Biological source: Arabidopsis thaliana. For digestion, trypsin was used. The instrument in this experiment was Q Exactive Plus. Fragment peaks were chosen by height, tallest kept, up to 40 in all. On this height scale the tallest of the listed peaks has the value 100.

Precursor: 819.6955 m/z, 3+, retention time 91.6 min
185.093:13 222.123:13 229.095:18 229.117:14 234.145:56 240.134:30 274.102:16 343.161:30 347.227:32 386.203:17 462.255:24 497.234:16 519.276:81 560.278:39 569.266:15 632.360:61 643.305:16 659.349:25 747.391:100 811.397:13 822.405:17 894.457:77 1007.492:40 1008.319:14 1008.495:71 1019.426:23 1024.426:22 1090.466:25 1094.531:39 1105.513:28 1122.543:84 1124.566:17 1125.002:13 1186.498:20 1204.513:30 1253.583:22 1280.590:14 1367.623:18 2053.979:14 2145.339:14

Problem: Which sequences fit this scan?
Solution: EKQEAGSSSDANMNNFDLGDISK
Est. probability: 99%

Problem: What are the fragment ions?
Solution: y2 234.145; y3 347.227; y4 462.255; y5 519.276; y6 632.360; y7 747.391; y8 894.457; y9 1008.495; y10 1122.543; y11 1253.583; y12 1367.623; b3 386.203; b6 643.305; b10 1019.426; b11 1090.466; b12 1204.513; y10-NH3 1105.513; b2-H2O 240.134; b3-NH3²⁺ 185.093; b4-H2O 497.234; b12-H2O 1186.498; internal-NN 229.095; internal-DL 229.117; internal-SDA 274.102